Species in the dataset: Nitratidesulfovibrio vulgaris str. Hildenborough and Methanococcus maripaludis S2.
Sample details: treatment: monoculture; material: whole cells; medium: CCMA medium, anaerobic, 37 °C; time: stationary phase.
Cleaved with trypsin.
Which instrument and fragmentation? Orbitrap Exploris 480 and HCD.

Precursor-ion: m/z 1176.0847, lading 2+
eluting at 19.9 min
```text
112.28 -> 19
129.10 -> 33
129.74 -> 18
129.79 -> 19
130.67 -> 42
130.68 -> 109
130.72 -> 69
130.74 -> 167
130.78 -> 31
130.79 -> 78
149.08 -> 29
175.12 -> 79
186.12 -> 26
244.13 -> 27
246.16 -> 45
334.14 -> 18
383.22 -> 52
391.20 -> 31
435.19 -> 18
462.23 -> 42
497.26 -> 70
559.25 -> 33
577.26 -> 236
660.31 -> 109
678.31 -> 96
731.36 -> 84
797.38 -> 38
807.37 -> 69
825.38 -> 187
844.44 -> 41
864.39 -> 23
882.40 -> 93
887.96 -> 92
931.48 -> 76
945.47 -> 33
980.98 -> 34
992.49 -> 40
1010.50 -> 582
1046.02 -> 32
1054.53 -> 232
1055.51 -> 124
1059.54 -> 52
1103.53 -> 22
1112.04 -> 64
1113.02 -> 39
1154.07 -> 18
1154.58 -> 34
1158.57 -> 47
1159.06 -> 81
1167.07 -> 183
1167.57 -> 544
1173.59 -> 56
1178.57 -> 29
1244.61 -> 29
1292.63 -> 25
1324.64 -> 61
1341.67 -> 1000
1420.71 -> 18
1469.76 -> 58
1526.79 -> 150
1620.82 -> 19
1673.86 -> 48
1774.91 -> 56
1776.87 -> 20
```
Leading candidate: KDFADTFGKPANQSLAYNHAR (confident, 99%)
Modifications: none; Calculated monoisotopic mass: 2350.1454 Da; Precursor error: +4.0 ppm; Explained intensity: 81%; Bonds covered: 19 of 20; Species: Methanococcus maripaludis; Order not fixed by the main ion series: A16-Y17
Explained peaks: y(1) at 175.12 | y(2) at 246.16 | y(3) at 383.22 | y(4) at 497.26 | y(6) at 731.36 | y(7) at 844.44 | y(8) at 931.48 | y(9) at 1059.54 | y(10) at 1173.59 | y(11) at 1244.61 | y(12) at 1341.67 | y(13) at 1469.76 | y(14) at 1526.79 | y(15) at 1673.86 | y(16) at 1774.91 | y(16)^2 at 887.96 | y(17)^2 at 945.47 | y(18)^2 at 980.98 | y(19)^2 at 1054.53 | y(20)^2 at 1112.04 | b(2) at 244.13 | b(3) at 391.20 | b(4) at 462.23 | b(5) at 577.26 | b(6) at 678.31 | b(7) at 825.38 | b(8) at 882.40 | b(9) at 1010.50 | b(12) at 1292.63 | y(12)-NH3 at 1324.64 | y(19)-NH3^2 at 1046.02 | y(20)-NH3^2 at 1103.53 | b(5)-H2O at 559.25 | b(7)-H2O at 807.37 | b(8)-H2O at 864.39 | b(9)-H2O at 992.49 | a(7) at 797.38 | parent-H2O^2 at 1167.07 | parent-NH3^2 at 1167.57 | internal-GK at 186.12 | internal-DFA at 334.14 | internal-FADT at 435.19